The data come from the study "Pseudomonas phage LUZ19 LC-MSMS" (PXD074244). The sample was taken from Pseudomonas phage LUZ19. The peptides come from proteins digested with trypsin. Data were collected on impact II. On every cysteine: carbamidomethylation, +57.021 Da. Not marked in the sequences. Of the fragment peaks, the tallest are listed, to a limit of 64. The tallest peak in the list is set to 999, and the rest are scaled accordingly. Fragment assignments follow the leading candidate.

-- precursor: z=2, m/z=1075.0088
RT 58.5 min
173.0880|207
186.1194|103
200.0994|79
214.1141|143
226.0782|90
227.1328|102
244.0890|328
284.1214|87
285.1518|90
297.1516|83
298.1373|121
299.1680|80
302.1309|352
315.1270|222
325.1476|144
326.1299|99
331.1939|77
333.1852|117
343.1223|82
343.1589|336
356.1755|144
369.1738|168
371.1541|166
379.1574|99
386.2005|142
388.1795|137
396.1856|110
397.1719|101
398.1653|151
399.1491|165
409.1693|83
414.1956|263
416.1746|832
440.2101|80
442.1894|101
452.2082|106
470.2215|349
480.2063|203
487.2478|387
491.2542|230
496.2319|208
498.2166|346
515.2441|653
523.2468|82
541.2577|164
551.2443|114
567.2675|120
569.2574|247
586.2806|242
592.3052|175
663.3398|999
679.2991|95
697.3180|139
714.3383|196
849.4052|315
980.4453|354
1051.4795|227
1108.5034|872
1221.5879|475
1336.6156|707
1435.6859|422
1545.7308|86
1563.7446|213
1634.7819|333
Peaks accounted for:
* 333.1852 = y3+
* 491.2542 = y5+
* 592.3052 = y6+
* 663.3398 = y7+
* 849.4052 = y9+
* 980.4453 = y10+
* 1051.4795 = y11+
* 1108.5034 = y12+
* 1221.5879 = y13+
* 1336.6156 = y14+
* 1435.6859 = y15+
* 1563.7446 = y16+
* 1634.7819 = y17+
* 302.1309 = b3+
* 416.1746 = b4+
* 515.2441 = b5+
* 586.2806 = b6+
* 714.3383 = b7+
* 1545.7308 = y16-H2O+
* 284.1214 = b3-H2O+
* 398.1653 = b4-H2O+
* 399.1491 = b4-NH3+
* 498.2166 = b5-NH3+
* 569.2574 = b6-NH3+
* 697.3180 = b7-NH3+
* 388.1795 = a4+
* 487.2478 = a5+
* 299.1680 = internal VAQ
* 315.1270 = internal AEN
* 325.1476 = internal ENV-H2O
* 343.1589 = internal ENV
* 414.1956 = internal AENV
Putative peptide: TAENVAQVDLGAMADATGTGTR 99%
Modified residues: none; Calculated mass: 2148.0117 Da; Matched intensity: 71%; Cleavages seen: 15 of 21; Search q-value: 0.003; Taxon: Pseudomonas phage; Order taken from the database: T1-E3, A14-D15, G18-T19, G20-R22